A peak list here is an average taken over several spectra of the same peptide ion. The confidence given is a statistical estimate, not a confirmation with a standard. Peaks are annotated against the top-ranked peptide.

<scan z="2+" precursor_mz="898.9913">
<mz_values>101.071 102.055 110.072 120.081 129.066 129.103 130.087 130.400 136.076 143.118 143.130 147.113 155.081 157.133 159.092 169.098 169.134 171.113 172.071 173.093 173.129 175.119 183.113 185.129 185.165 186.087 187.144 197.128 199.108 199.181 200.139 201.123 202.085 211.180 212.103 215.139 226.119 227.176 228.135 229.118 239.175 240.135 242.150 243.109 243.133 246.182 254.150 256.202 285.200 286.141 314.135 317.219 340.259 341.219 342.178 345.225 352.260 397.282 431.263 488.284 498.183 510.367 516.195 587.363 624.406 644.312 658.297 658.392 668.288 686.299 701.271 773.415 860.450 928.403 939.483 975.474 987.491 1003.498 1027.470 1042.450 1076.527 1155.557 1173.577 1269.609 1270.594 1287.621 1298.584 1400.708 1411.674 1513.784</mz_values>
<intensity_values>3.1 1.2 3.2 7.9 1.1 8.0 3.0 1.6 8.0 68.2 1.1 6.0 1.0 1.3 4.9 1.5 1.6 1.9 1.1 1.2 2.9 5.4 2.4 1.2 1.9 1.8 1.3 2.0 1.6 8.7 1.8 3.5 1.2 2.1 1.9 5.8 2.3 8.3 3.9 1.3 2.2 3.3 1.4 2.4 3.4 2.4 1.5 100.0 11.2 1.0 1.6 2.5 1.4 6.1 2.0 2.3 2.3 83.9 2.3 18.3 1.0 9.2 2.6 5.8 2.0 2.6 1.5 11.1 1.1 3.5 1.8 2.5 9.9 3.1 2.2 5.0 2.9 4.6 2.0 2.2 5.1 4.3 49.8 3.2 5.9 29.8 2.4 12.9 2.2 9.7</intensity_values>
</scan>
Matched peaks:
147.11 y1 +K
246.18 y2 +V
317.22 y3 +A
431.26 y4 +N
488.28 y5 +G
658.39 y7 +AV
773.42 y8 +D
860.45 y9 +S
975.47 y10 +D
1076.53 y11 +T
1173.58 y12 +P
1287.62 y13 +N
644.31 y13(2+)
1400.71 y14 +I
1513.78 y15 +L
171.11 b1 +(+57.02)-I
397.28 b3 +LL
510.37 b4 +I
624.41 b5 +N
129.10 y1-18
130.09 y1-17
1155.56 y12-18
1269.61 y13-18
1270.59 y13-17
143.12 a1
256.20 a2
172.07 int(GN)
186.09 int(NA)
199.11 int(PT)
199.18 int(LL-28)
200.14 int(IN-28)
212.10 int(NP)
227.18 int(LL)
228.14 int(IN)
243.11 int(GNA)
286.14 int(DAV)
314.14 int(PTD)
340.26 int(LLI)
341.22 int(LIN)
342.18 int(AVGN)
516.20 int(PTDSD)
Candidate sequences:
* (+57.02)-ILLINPTDSDAVGNAVK	almost certain, 99%
Elemental formula: C78H133N21O27
Calculated mass: 1795.9680 Da
Intensity explained: 79%
Protein: Ribose import binding protein RbsB (rbsB, P02925)
Protein positions: 85-101
Organism: Escherichia coli

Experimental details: Origin (species): Escherichia coli. Precursor fragmentation: HCD.